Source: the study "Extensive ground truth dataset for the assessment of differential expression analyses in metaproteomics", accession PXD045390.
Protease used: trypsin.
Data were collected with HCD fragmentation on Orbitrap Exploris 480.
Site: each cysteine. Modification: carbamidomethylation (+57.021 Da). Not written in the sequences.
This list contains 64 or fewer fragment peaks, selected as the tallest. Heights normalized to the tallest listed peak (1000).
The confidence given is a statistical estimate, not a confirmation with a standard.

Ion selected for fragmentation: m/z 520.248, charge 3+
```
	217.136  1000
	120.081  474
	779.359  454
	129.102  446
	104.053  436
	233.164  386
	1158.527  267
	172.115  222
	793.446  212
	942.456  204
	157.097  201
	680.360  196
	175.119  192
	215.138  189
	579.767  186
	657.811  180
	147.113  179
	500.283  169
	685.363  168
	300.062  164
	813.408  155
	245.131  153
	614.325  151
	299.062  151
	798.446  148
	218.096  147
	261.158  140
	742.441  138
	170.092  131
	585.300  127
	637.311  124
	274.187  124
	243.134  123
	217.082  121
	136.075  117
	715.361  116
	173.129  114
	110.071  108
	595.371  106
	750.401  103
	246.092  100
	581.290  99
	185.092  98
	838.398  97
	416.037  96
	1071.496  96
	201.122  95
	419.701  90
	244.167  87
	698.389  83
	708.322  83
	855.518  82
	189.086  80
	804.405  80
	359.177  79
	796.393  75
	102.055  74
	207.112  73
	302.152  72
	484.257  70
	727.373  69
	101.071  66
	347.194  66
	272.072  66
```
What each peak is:
imm(E) 102.055
imm(M) 104.053
imm(H) 110.071
y1-H2O 129.102
y1 147.113
a2 217.136
b2 245.131
b3 302.152
y3 347.194
y4 484.257
y10++ 579.767
y5 585.300
y12++ 657.811
y6 698.389
y7-NH3 796.393
y7 813.408
y8 942.456
y9 1071.496
y10 1158.527
What it could be:
  MIGVSEEDITHAEK (0.90)
Mods: none
Intensity explained: 38%
Protein match: Uncharacterized protein (RL3913, Q1MCC8)
Protein positions: 34-47
Precursor neutral mass: 1557.722 Da
Stretches of unproven order: M1-I2, A12-E13
Probable second peptide in the scan: NMLVSYSPK/2 at m/z 519.77, with y2 244.167, b2 246.092, b3 359.177, y5 581.290, y6 680.360, y7 793.446